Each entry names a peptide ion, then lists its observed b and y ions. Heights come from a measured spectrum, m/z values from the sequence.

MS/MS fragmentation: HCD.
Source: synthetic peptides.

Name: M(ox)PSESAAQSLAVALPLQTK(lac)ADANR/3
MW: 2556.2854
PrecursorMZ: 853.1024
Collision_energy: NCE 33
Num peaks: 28
175.119 59 y1
245.095 8 b2
289.162 19 y2
360.199 104 y3
461.170 7 b4
475.226 39 y4
546.263 60 y5
548.202 6 b5
593.315 120 y10++
619.239 23 b6
649.857 21 y11++
690.276 48 b7
746.379 42 y6
818.335 49 b8
847.427 114 y7
905.367 136 b9
975.485 93 y8
1018.451 24 b10
1088.569 61 y9
1089.488 122 b11
1185.622 999 y10
1188.557 15 b12
1259.594 24 b13
1298.706 114 y11
1369.743 86 y12
1372.678 5 b14
1468.812 30 y13
1539.849 20 y14

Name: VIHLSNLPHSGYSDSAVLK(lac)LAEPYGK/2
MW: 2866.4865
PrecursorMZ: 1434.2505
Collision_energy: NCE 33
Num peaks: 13
204.134 256 y2
350.219 518 b3
367.198 135 y3
463.303 133 b4
464.250 999 y4
593.293 98 y5
664.330 120 y6
664.378 172 b6
777.462 218 b7
839.913 56 b16++
889.447 113 b17++
977.530 67 y8
1520.749 56 b14

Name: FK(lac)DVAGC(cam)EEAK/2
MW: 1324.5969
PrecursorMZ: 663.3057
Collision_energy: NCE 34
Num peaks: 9
147.113 217 y1
218.150 306 y2
347.193 183 y3
348.192 706 b2
463.219 999 b3
476.235 167 y4
562.287 106 b4
633.324 33 b5
693.287 161 y6